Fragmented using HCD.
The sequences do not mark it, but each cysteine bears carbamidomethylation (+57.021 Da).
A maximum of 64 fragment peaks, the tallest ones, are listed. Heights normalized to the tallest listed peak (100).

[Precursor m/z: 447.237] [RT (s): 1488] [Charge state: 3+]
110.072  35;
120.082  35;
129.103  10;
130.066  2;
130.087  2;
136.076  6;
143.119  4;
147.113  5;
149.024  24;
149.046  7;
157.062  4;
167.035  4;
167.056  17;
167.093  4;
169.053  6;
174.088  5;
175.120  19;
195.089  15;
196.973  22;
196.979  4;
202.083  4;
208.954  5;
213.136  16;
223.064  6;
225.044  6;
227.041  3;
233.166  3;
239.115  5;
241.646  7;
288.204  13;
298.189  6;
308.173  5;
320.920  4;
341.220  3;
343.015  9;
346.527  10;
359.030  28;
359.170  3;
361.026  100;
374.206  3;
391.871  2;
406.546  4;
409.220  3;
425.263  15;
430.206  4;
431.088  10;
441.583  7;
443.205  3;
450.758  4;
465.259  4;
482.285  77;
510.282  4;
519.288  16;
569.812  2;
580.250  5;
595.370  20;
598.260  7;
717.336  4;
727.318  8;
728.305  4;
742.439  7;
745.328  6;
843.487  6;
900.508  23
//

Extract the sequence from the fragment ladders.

The neutral mass is 1338.689 Da for the 3+ precursor at m/z 447.237.

y ladder (C-terminus first), start = water + proton (19.018):
y1 175.120: +156.102 = R
y2 288.204: +113.084 = L/I
y3 425.263: +137.059 = H
y4 482.285: +57.022 = G
y5 595.370: +113.085 = L/I
y6 742.439: +147.069 = F
y7 843.487: +101.048 = T
y8 900.508: +57.021 = G
The gap from the last y ion to the whole peptide (MH+) is 439.19, which corresponds to a stretch that the mass alone does not identify

In the b series, reading runs from the N-terminus and begins at a proton (1.007):
b2 202.083: +201.076 = possibly N + S
b(n) 598.260: +396.177 = a stretch that the mass alone does not identify
b(n) 745.328: +147.068 = F

Joining the ladders at b 202.083 and y 900.508: 238.11 = possibly H + T

What the steps support is [201.076][238.11]GTFLGHLR; they leave the rest open. L is written for L/I.

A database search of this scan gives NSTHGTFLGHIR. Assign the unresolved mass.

NS accounts for the 201.076 gap (calc. 201.075).
TH accounts for the 238.11 gap (calc. 238.107).
The whole peptide comes to 1338.679 Da, against 1338.689 measured.

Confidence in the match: almost certain
What each peak is:
y1: 175.120
y2: 288.204
y3: 425.263
y3++: 213.136
y4: 482.285
y4++: 241.646
y5: 595.370
y5++: 298.189
y6: 742.439
y7: 843.487
y8: 900.508
y8++: 450.758
y9++: 519.288
y9+++: 346.527
y10++: 569.812
y11+++: 409.220
b2: 202.083
b6: 598.260
b7: 745.328
y4-NH3: 465.259
y9-H2O++: 510.282
b6-H2O: 580.250
b7-H2O: 727.318
b7-NH3: 728.305
a2: 174.088
a7: 717.336
internal HG-CO: 167.093
internal HG: 195.089
internal TH: 239.115
internal LGH: 308.173
internal HGTF: 443.205
immonium H: 110.072
immonium F: 120.082